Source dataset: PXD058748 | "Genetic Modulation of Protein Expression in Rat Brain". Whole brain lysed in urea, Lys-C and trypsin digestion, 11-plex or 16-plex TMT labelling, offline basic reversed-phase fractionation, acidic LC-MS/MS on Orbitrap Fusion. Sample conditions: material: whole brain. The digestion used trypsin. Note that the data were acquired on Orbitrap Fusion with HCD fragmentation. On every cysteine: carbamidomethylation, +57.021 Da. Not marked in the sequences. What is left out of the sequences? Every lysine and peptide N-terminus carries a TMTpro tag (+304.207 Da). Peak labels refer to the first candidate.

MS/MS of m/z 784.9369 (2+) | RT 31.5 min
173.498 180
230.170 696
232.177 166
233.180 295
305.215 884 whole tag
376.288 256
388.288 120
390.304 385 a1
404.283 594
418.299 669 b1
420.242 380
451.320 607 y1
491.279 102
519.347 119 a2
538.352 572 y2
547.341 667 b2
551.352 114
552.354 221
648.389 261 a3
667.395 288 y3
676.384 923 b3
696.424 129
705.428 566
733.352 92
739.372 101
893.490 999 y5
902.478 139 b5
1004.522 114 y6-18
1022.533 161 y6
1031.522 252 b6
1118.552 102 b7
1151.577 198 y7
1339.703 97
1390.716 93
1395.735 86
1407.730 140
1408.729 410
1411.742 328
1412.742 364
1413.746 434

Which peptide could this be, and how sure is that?
LEEPEESK
Chance of being right: 99%
Competing matches: none in contention

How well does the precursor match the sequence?
That is an error of +0.1 ppm, since the calculated m/z is 784.9368.